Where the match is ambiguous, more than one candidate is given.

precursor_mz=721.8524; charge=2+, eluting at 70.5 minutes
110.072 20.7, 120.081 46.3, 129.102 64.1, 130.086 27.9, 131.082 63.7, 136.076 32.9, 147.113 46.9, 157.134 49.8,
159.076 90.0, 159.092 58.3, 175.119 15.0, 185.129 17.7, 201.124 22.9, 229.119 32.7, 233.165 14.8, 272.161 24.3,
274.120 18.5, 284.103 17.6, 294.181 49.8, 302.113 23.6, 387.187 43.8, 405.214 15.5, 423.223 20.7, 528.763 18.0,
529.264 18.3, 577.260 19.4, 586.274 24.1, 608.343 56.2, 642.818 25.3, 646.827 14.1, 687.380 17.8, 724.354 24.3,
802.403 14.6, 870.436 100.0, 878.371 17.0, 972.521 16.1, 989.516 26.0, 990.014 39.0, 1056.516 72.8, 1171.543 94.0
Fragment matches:
147.113: y1
294.181: y2
423.223: y3
608.343: y5
870.436: y7
1056.516: y8
528.763: y8^2
1171.543: y9
586.274: y9^2
642.818: y10^2
159.076: b2
272.161: b3
387.187: b4
129.102: y1-H2O
130.086: y1-NH3
405.214: y3-H2O
131.082: a2
157.134: internal AI-CO
185.129: internal AI
201.124: internal ID-CO
229.119: internal ID
274.120: internal DW-CO
302.113: internal DW
120.081: imm. F
159.092: imm. W
529.264: y8^2 iso1
Matches:
1. SAIDWFDGKEFK [very high, 99%]
Mods: none
Elemental formula: C68H95N15O20
Monoisotopic mass: 1441.6878 Da
Cleavages seen: 8 of 11
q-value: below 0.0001
Measured neutral mass: 1441.690 Da
Residues the ladder does not order: S1-A2, F6-D7, G8-K9

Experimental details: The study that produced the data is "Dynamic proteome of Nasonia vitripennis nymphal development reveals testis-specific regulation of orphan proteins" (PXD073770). Origin (species): Nasonia vitripennis. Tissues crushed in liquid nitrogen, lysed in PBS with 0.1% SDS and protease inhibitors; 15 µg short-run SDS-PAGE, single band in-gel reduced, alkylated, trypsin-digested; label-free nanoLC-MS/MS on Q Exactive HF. The digestion used trypsin. Note that the instrument was Q Exactive HF.